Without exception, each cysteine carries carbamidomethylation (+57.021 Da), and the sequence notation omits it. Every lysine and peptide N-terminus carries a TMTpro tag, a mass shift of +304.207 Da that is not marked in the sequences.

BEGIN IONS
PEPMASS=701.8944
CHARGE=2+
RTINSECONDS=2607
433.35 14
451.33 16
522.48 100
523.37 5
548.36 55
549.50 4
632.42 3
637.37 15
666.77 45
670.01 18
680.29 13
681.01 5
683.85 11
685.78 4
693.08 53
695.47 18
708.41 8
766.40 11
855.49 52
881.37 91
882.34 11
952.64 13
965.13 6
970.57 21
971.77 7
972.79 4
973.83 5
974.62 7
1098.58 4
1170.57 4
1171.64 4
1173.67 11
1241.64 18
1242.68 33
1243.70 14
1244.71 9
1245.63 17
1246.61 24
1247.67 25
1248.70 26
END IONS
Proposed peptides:
- QDFADAK: high
Mods: only the fixed ones; Formula: C50[13C]14H101N11[15N]4O19; Mass error: -0.5 ppm; Share of listed intensity explained: 61%; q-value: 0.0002; Species: Homo sapiens; Residues whose order the peaks leave open: none
Identified fragments: 433.35 (b1), 451.33 (y1), 522.48 (y2), 523.37 (y2 M+1), 548.36 (b2), 549.50 (b2 M+1), 637.37 (y3), 693.08 (parent-H2O 2+), 695.47 (b3), 708.41 (y4), 766.40 (b4), 855.49 (y5), 881.37 (b5), 882.34 (b5 M+1), 952.64 (b6 or y6-H2O), 970.57 (y6)

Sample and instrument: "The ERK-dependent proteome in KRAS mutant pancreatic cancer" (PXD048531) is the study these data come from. The sample was prepared from Homo sapiens. The sample: material: cultured cells; health: pancreatic ductal adenocarcinoma (KRAS mutant); extract: total peptides (global proteome); multiplexed conditions: SCH772984 1 uM vs vehicle (DMSO), 1 h and 24 h; fraction: 16. The sample was digested using trypsin. Instrument: Orbitrap Fusion Lumos, CID. Fragment tolerance: 0.5 m/z.